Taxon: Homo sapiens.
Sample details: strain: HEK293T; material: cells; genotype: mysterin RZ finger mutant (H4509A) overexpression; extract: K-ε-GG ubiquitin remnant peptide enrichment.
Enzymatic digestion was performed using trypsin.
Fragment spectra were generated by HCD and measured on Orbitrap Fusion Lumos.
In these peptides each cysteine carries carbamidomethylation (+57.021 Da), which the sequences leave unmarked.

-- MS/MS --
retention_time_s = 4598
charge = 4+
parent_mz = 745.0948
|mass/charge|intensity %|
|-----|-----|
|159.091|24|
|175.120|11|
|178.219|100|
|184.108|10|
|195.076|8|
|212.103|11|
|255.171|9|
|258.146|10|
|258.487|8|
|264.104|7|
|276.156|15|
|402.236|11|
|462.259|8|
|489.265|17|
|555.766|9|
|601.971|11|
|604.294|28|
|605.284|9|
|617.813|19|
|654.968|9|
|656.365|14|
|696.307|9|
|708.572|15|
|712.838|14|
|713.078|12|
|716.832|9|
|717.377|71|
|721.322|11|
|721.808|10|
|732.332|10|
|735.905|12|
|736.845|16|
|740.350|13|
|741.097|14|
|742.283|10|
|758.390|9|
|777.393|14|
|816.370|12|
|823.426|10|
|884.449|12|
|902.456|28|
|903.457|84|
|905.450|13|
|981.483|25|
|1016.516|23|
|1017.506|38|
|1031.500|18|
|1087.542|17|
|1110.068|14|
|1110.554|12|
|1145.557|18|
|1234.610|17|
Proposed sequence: NPGNQAAYEHFETMK[GG]NQWIDNVEK [90%]
Chemical formula: C129H189N37O43S
Calculated mass: 2976.3461 Da
Precursor mass error: +1.4 ppm
Intensity explained: 34%
Cleavages seen: 8 of 23
Protein match: Vinculin (VCL, P18206)
Protein's organism: Homo sapiens
Observed mass: 2976.350 Da
Residues the ladder does not order: N1-P2, G3-Y8, E9-K15, N16-Q17, N21-V22, E23-K24
Interpreted peaks:
ion	m/z
y7+	903.457
y6+	717.377
y5+	604.294
W immonium	159.091
y9+	1145.557
y4+	489.265
y2+	276.156
b8+	816.370
b2+	212.103
a2+	184.108
y2-H2O+	258.146
b13-NH3++	721.808
b2-NH3+	195.076